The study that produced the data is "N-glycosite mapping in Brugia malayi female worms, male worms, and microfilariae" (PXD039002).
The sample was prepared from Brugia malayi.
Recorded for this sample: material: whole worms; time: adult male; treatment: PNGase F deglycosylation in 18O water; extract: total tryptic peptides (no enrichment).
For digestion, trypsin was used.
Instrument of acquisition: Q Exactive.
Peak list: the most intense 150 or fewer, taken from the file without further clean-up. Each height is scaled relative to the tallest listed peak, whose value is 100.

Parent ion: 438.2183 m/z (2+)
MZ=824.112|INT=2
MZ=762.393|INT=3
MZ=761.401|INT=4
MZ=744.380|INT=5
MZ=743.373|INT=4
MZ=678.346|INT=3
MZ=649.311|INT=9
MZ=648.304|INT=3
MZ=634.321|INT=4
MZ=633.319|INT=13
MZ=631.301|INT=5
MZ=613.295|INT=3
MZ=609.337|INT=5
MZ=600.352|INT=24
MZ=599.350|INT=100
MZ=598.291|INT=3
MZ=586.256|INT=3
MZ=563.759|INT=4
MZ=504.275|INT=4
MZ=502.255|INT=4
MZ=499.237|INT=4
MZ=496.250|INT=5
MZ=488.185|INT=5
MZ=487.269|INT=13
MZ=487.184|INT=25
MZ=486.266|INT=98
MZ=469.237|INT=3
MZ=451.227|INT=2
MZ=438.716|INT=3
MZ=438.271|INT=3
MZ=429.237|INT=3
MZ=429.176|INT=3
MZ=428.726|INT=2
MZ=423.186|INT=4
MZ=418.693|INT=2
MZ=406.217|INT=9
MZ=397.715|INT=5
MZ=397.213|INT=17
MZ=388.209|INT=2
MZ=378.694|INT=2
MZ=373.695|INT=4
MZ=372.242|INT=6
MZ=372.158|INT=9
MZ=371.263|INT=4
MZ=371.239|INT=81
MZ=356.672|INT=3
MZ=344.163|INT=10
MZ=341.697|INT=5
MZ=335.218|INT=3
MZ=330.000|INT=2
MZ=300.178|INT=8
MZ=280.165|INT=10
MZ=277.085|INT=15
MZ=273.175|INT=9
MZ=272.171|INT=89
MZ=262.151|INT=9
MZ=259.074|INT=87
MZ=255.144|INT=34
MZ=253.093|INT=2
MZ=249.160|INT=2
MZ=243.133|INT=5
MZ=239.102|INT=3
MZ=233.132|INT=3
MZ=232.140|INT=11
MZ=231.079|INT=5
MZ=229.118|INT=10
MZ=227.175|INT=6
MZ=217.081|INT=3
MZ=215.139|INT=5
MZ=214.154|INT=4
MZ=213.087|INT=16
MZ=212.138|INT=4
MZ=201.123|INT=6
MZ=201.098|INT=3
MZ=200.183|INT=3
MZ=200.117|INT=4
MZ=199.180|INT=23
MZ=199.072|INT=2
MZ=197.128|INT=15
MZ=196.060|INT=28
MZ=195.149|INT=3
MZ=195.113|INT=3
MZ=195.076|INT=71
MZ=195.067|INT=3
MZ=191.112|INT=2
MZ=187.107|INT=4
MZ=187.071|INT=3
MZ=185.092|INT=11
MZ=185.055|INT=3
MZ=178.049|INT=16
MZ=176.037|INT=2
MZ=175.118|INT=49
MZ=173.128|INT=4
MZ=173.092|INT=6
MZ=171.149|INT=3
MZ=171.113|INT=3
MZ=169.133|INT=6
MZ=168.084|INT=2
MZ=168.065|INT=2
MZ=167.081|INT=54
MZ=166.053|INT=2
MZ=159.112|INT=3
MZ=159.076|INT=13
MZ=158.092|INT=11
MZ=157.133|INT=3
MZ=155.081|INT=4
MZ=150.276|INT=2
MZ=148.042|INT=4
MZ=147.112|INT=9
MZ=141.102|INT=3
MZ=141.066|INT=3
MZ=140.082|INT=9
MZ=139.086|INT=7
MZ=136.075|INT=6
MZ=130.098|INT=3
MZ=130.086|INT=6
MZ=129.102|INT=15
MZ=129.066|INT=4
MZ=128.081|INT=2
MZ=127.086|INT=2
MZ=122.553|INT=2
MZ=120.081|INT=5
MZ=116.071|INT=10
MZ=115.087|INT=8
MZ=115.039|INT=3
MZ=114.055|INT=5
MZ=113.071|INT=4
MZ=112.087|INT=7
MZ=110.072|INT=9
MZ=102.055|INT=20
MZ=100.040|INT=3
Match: EM[Oxidation]IDVPR
Probability: 99%
Could also be: none close
Modified residues: oxidation on M2
Elemental formula: C36H62N10O13S
Theoretical neutral mass: 874.4219 Da
Precursor error: +0.2 ppm
Share of listed intensity explained: 54%
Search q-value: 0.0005
Order not shown by the fragments: none
Labelled peaks:
599.350 y5
486.266 y4
272.171 y2
259.074 b2-H2O
371.239 y3
175.118 y1
255.144 y2-NH3
487.184 b4-H2O
600.352 y5 isotope
102.055 a1
213.087 b2-CH4SO
197.128 int. VP
277.085 b2
487.269 y4 isotope
158.092 y1-NH3
229.118 int. ID
372.158 b3-H2O
406.217 precursor-CH4SO^2
273.175 y2 isotope
300.178 y5^2
112.087 imm. R-NH3
372.242 y3 isotope
169.133 int. VP-CO
201.123 int. ID-CO
341.697 y6-CH4SO^2
488.185 b4-H2O isotope
373.695 y6^2
469.237 y4-NH3
586.256 b5-H2O